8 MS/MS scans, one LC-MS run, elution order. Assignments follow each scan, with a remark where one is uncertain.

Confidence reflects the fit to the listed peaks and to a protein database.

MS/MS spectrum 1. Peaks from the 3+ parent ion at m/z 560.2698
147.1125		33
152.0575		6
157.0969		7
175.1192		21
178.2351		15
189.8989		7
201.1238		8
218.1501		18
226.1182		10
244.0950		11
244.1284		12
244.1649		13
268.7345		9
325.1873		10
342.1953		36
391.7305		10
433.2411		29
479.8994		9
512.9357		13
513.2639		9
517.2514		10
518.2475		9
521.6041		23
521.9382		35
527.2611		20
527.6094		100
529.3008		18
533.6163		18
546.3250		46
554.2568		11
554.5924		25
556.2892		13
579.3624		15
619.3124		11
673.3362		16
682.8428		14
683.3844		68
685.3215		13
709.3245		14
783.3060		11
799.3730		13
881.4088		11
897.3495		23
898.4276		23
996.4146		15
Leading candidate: RTS(ph)TQENVHLSQAK
Conf.: low
Next best: RT(ph)STQENVHLSQAK - very low; RTST(ph)QENVHLSQAK - very low
Positional isomers that this scan does not fully resolve.
Fragment assignments (top candidate): [(147.11, "y1"), (218.15, "y2"), (433.24, "y4"), (546.33, "y5"), (683.38, "y6"), (342.20, "y6²⁺"), (391.73, "y7²⁺"), (783.31, "b6"), (897.35, "b7"), (996.41, "b8"), (201.12, "y2-NH3"), (529.30, "y5-NH3"), (619.31, "y11-NH3²⁺"), (556.29, "b5-H3PO4"), (685.32, "b6-H3PO4"), (799.37, "b7-H3PO4"), (518.25, "b9-H3PO4²⁺"), (527.61, "p-H3PO4³⁺"), (554.59, "p-NH3³⁺"), (244.10, "internal EN")]

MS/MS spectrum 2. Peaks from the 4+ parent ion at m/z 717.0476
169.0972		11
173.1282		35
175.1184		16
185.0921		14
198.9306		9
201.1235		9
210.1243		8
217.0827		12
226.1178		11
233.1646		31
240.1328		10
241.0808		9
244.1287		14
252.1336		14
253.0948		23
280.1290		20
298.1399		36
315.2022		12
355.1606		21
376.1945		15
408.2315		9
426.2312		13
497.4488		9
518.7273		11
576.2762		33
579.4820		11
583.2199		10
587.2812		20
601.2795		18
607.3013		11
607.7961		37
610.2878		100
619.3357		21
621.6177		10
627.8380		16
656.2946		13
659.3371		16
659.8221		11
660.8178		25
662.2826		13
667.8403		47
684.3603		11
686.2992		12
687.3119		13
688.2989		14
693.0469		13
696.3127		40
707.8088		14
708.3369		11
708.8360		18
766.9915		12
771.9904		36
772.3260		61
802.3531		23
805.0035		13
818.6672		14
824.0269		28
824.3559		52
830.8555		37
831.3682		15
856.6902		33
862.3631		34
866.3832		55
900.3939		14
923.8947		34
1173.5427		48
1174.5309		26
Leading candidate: S(ph)LDGVSENHDAGPDGDKREDDAESGGR
Conf.: moderate
Next best: SLDGVS(ph)ENHDAGPDGDKREDDAESGGR - very low
Positional isomers that this scan does not fully resolve.
Fragment assignments (top candidate): [(175.12, "y1"), (376.19, "y4"), (576.28, "y6"), (610.29, "y11²⁺"), (696.31, "y13²⁺"), (802.35, "y15²⁺"), (830.86, "y16²⁺"), (866.38, "y17²⁺"), (923.89, "y18²⁺"), (771.99, "y22³⁺"), (824.03, "y24³⁺"), (862.36, "y25³⁺"), (280.13, "y6-NH3²⁺"), (601.28, "y11-H2O²⁺"), (687.31, "y13-H2O²⁺"), (298.14, "b3-H3PO4"), (355.16, "b4-H3PO4"), (253.09, "a2"), (217.08, "internal SE"), (226.12, "internal AGP"), (244.13, "internal DK"), (772.33, "y22³⁺+i"), (824.36, "y24³⁺+i")]

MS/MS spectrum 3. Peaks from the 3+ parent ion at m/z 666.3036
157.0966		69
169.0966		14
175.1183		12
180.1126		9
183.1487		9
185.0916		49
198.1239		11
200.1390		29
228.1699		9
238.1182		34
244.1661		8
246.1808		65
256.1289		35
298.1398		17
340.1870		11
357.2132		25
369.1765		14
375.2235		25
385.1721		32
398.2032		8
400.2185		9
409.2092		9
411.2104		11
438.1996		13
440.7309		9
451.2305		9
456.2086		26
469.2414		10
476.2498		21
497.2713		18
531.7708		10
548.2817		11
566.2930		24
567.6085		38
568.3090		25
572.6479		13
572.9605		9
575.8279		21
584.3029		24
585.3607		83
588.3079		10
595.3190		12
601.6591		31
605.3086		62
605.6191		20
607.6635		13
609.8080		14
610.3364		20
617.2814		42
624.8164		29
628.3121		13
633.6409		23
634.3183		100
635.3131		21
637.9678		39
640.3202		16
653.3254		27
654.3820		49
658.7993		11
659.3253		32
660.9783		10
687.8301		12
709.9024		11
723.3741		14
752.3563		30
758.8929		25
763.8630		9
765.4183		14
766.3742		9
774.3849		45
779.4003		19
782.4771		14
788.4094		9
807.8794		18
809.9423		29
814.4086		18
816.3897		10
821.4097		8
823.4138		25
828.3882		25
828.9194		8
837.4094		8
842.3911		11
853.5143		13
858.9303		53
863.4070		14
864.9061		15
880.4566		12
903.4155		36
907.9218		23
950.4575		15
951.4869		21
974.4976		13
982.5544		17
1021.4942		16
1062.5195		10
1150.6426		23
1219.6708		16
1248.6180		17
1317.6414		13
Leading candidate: T(ph)PSKEDVEKEGEENGLR
Conf.: moderate
Next best: TPS(ph)KEDVEKEGEENGLR - very low
Positional isomers that this scan does not fully resolve.
Fragment assignments (top candidate): [(175.12, "y1"), (588.31, "y5"), (774.38, "y7"), (903.42, "y8"), (687.83, "y12²⁺"), (752.36, "y13²⁺"), (816.39, "y14²⁺"), (807.88, "y14-NH3²⁺"), (633.64, "p-H3PO4³⁺")]

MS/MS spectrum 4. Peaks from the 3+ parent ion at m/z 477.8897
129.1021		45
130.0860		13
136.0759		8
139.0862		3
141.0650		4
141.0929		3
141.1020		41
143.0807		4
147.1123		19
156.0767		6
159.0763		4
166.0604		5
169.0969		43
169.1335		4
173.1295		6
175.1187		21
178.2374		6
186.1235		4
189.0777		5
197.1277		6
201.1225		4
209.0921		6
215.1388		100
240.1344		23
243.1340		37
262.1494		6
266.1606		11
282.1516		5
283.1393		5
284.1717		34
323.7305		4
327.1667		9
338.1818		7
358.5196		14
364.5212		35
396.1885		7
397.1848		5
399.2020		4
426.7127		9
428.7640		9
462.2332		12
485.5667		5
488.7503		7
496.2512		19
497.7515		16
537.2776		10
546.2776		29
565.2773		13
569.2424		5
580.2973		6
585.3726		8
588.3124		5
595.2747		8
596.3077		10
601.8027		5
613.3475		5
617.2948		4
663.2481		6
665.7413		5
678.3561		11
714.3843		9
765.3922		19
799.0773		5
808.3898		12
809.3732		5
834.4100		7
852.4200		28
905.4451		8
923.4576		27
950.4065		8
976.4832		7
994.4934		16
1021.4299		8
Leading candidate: LEPAASSLS(ph)PDHK
Conf.: very high
Fragment assignments: [(147.11, "y1"), (284.17, "y2"), (399.20, "y3"), (496.25, "y4"), (663.25, "y5"), (950.41, "y8"), (1021.43, "y9"), (595.27, "y11²⁺"), (243.13, "b2"), (129.10, "y1-H2O"), (130.09, "y1-NH3"), (266.16, "y2-H2O"), (565.28, "y5-H3PO4"), (283.14, "y5-H3PO4²⁺"), (678.36, "y6-H3PO4"), (765.39, "y7-H3PO4"), (852.42, "y8-H3PO4"), (426.71, "y8-H3PO4²⁺"), (923.46, "y9-H3PO4"), (462.23, "y9-H3PO4²⁺"), (994.49, "y10-H3PO4"), (497.75, "y10-H3PO4²⁺"), (546.28, "y11-H3PO4²⁺"), (215.14, "a2"), (141.07, "internal AS-H2O"), (141.10, "internal PA-CO"), (143.08, "internal AA"), (159.08, "internal AS"), (169.10, "internal PA"), (173.13, "internal SL-CO"), (201.12, "internal SL"), (240.13, "internal PAA"), (327.17, "internal PAAS")]

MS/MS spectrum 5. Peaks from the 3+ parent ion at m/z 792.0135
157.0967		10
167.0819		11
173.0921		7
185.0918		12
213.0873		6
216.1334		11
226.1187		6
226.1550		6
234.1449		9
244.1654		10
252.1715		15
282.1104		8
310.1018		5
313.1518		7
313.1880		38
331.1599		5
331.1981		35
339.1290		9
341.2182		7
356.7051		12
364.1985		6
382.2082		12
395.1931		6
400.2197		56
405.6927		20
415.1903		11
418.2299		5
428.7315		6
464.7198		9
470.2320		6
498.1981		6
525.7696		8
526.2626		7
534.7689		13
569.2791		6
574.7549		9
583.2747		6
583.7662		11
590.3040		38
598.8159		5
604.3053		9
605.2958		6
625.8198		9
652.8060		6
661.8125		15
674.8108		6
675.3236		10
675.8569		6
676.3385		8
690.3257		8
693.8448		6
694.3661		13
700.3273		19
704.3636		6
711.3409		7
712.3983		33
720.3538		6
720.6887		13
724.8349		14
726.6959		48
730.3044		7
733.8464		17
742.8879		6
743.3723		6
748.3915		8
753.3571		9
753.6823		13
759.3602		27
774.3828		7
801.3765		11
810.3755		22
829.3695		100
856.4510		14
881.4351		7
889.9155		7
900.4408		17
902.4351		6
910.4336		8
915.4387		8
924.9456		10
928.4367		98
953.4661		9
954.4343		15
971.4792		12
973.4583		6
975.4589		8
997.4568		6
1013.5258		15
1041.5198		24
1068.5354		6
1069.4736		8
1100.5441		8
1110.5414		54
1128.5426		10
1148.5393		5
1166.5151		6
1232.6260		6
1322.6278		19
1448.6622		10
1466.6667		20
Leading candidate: SPERTEEVLS(ph)PDGSPSKS(ph)PSK
Conf.: high
Next best: SPERTEEVLS(ph)PDGSPSKSPS(ph)K - very low
Positional isomers that this scan does not fully resolve.
Fragment assignments (top candidate): [(234.14, "y2"), (331.20, "y3"), (498.20, "y4"), (810.38, "y7"), (405.69, "y7²⁺"), (954.43, "y9"), (1069.47, "y10"), (1166.52, "y11"), (583.77, "y11²⁺"), (185.09, "b2"), (470.23, "b4"), (700.33, "b6"), (829.37, "b7"), (415.19, "b7²⁺"), (928.44, "b8"), (464.72, "b8²⁺"), (1041.52, "b9"), (216.13, "y2-H2O"), (313.19, "y3-H2O"), (400.22, "y4-H3PO4"), (712.40, "y7-H3PO4"), (356.71, "y7-H3PO4²⁺"), (856.45, "y9-H3PO4"), (428.73, "y9-H3PO4²⁺"), (971.48, "y10-H3PO4"), (1068.54, "y11-H3PO4"), (534.77, "y11-H3PO4²⁺"), (574.75, "y11-H2O²⁺"), (674.81, "y13-H3PO4²⁺"), (167.08, "b2-H2O"), (910.43, "b8-H2O"), (1110.54, "b10-H3PO4"), (604.31, "b11-H3PO4²⁺"), (1322.63, "b12-H3PO4"), (661.81, "b12-H3PO4²⁺"), (690.33, "b13-H3PO4²⁺"), (730.30, "b13-H2O²⁺"), (1466.67, "b14-H3PO4"), (733.85, "b14-H3PO4²⁺"), (157.10, "a2"), (801.38, "a7"), (900.44, "a8"), (1013.53, "a9"), (759.36, "p-H3PO4³⁺"), (213.09, "internal PD")]

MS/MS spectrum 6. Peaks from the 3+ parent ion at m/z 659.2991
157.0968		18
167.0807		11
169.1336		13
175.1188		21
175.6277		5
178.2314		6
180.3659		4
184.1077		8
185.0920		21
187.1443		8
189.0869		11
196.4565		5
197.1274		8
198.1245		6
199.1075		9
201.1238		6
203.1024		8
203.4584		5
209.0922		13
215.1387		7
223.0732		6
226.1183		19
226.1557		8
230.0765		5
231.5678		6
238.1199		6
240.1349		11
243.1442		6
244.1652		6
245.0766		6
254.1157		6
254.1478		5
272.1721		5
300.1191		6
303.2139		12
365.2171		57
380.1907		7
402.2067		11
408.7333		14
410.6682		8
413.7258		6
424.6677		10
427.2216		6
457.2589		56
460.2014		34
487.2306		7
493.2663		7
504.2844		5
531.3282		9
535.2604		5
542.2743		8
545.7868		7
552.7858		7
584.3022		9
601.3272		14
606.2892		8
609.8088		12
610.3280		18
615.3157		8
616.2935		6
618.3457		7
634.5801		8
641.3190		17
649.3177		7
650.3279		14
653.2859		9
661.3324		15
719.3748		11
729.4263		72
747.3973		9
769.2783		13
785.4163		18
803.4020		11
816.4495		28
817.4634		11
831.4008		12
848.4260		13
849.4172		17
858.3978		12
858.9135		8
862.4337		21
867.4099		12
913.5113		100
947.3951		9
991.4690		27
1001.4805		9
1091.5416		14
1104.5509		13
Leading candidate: TSSKES(ph)S(ph)PVPSPTLDRK
Conf.: very low
Next best: TSS(ph)KESS(ph)PVPSPTLDRK - very low; TSS(ph)KES(ph)SPVPSPTLDRK - very low; T(ph)SSKESS(ph)PVPSPTLDRK - very low
Positional isomers that this scan does not fully resolve.
Fragment assignments (top candidate): [(303.21, "y2"), (531.33, "y4"), (729.43, "y6"), (365.22, "y6²⁺"), (408.73, "y7²⁺"), (913.51, "y8"), (457.26, "y8²⁺"), (189.09, "b2"), (769.28, "b7-H3PO4"), (427.22, "internal PTLD")]

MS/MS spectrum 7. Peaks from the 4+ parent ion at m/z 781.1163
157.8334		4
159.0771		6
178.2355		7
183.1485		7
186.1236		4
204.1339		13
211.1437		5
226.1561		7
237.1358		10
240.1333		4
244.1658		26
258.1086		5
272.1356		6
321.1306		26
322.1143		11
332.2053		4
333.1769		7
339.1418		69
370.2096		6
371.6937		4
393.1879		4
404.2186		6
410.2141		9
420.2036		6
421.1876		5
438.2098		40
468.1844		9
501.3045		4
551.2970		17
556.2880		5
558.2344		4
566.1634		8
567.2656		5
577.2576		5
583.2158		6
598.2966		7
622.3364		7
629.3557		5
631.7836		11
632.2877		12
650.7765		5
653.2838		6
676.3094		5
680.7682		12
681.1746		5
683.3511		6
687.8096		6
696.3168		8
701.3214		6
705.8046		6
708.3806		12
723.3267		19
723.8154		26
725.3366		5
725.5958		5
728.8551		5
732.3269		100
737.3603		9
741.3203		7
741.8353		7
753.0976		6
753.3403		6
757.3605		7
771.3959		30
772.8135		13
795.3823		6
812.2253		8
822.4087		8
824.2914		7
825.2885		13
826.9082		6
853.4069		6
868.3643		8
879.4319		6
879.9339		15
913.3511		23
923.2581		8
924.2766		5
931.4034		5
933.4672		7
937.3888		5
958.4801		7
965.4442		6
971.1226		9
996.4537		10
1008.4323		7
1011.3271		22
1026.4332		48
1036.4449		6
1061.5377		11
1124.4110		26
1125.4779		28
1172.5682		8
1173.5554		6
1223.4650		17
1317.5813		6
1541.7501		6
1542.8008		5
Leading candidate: LPSSRQS(ph)VEDNASEPSGKDVDDVQEKPK
Conf.: very low
Next best: LPS(ph)SRQSVEDNASEPSGKDVDDVQEKPK - very low; LPSS(ph)RQSVEDNASEPSGKDVDDVQEKPK - very low
Positional isomers that this scan does not fully resolve.
Fragment assignments (top candidate): [(244.17, "y2"), (501.30, "y4"), (629.36, "y5"), (958.48, "y8"), (1172.57, "y10"), (1541.75, "y14"), (771.40, "y14²⁺"), (879.43, "y16²⁺"), (971.12, "y26³⁺"), (211.14, "b2"), (226.16, "y2-H2O"), (826.91, "y15-H2O²⁺"), (598.30, "b11-H3PO4²⁺"), (741.84, "b14-H3PO4²⁺"), (183.15, "a2")]

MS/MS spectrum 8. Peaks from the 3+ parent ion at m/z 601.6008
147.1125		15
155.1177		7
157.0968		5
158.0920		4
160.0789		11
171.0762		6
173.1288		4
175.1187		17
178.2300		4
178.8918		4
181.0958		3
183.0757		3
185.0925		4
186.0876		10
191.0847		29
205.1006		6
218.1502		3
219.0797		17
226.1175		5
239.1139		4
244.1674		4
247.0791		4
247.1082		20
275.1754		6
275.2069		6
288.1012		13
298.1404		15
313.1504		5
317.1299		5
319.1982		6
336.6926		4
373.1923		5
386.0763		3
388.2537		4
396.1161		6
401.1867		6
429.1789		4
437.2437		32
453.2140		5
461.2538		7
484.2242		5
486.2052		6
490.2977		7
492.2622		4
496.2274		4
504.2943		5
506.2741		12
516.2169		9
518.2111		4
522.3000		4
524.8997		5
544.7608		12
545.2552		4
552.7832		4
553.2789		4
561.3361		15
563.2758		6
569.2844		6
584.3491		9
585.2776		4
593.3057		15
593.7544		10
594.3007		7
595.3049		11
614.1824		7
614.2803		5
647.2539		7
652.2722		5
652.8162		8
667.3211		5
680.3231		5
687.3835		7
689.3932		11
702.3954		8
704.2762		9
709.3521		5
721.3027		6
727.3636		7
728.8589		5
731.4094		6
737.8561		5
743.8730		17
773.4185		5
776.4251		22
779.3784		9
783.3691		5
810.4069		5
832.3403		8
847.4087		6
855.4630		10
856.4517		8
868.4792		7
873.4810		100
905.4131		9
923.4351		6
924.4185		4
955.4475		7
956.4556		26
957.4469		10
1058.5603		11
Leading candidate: SMS(ph)LDMGQPSQANTKK
Conf.: very high
Fragment assignments: [(147.11, "y1"), (275.21, "y2"), (490.30, "y4"), (561.34, "y5"), (689.39, "y6"), (776.43, "y7"), (873.48, "y8"), (437.24, "y8²⁺"), (1058.56, "y10"), (595.30, "y11²⁺"), (652.82, "y12²⁺"), (709.35, "y13²⁺"), (219.08, "b2"), (386.08, "b3"), (614.18, "b5"), (336.69, "y6-NH3²⁺"), (855.46, "y8-H2O"), (856.45, "y8-NH3"), (492.26, "y9-H2O²⁺"), (743.87, "y14-H3PO4²⁺"), (288.10, "b3-H3PO4"), (401.19, "b4-H3PO4"), (516.22, "b5-H3PO4"), (647.25, "b6-H3PO4"), (704.28, "b7-H3PO4"), (832.34, "b8-H3PO4"), (191.08, "a2"), (157.10, "internal PS-CO"), (158.09, "internal GQ-CO"), (185.09, "internal PS"), (186.09, "internal GQ"), (226.12, "internal QP"), (313.15, "internal QPS"), (317.13, "internal MGQ"), (396.12, "internal S(ph)LD")]

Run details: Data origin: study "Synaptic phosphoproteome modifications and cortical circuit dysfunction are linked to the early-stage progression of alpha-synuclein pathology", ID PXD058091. Sample organism: Mus musculus. The sample: strain: C57; material: sensorimotor cortex homogenate; treatment: alpha-synuclein preformed fibrils; time: 3 months post-injection; extract: phosphopeptide enrichment (PolyMAC). Protein digestion was performed with trypsin. These are HCD spectra acquired on Orbitrap Fusion Lumos.